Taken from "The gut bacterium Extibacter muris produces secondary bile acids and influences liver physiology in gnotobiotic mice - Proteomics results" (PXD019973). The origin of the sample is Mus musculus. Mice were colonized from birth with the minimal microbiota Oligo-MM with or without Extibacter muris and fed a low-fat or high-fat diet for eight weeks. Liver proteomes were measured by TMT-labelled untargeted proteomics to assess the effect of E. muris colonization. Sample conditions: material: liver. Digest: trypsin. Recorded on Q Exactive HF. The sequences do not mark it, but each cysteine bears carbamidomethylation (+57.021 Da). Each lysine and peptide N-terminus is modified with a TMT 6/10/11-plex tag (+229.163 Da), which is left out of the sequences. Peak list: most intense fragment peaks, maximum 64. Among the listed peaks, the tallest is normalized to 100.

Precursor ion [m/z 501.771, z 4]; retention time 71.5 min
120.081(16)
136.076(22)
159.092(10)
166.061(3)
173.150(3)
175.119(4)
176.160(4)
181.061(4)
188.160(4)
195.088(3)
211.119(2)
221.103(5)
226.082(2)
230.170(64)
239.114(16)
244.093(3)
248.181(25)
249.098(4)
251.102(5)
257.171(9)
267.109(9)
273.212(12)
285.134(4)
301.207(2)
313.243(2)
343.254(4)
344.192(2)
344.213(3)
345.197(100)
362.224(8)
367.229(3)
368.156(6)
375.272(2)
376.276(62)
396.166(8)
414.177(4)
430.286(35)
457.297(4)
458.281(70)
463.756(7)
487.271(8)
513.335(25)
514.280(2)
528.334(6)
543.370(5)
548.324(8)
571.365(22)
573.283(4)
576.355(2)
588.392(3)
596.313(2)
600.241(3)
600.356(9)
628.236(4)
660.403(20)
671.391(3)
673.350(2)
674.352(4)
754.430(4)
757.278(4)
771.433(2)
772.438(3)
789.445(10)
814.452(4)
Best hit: DILQDYTHEFHK
Conf.: 0.99
Close rivals: none in contention
Modified residues: only the fixed ones
Intensity explained: 75%
Species: Mus musculus
Precursor neutral mass: 2003.055 Da
Order not shown by the fragments: Q4-D5
Labelled peaks:
120.081(16) [imm F]
136.076(22) [imm Y]
159.092(10) [unknown]
166.061(3) [unknown]
173.150(3) [unknown]
175.119(4) [unknown]
176.160(4) [unknown]
181.061(4) [unknown]
188.160(4) [unknown]
195.088(3) [unknown]
211.119(2) [TH-CO internal]
221.103(5) [TH-H2O internal]
226.082(2) [unknown]
230.170(64) [cleaved tag]
239.114(16) [TH internal]
244.093(3) [QD internal]
248.181(25) [unknown]
249.098(4) [HE-H2O internal]
251.102(5) [unknown]
257.171(9) [y2^2]
267.109(9) [HE internal]
273.212(12) [unknown]
285.134(4) [FH internal]
301.207(2) [unknown]
313.243(2) [unknown]
343.254(4) [unknown]
344.192(2) [unknown]
344.213(3) [unknown]
345.197(100) [b1]
362.224(8) [unknown]
367.229(3) [unknown]
368.156(6) [THE internal]
375.272(2) [unknown]
376.276(62) [y1]
396.166(8) [HEF-H2O internal]
414.177(4) [HEF internal]
430.286(35) [a2]
457.297(4) [unknown]
458.281(70) [b2]
463.756(7) [y5^2]
487.271(8) [unknown]
513.335(25) [y2]
514.280(2) [y6^2]
528.334(6) [unknown]
543.370(5) [a3]
548.324(8) [unknown]
571.365(22) [b3]
573.283(4) [unknown]
576.355(2) [unknown]
588.392(3) [unknown]
596.313(2) [unknown]
600.241(3) [unknown]
600.356(9) [unknown]
628.236(4) [unknown]
660.403(20) [y3]
671.391(3) [unknown]
673.350(2) [unknown]
674.352(4) [unknown]
754.430(4) [unknown]
757.278(4) [unknown]
771.433(2) [y4-H2O]
772.438(3) [unknown]
789.445(10) [y4]
814.452(4) [b5]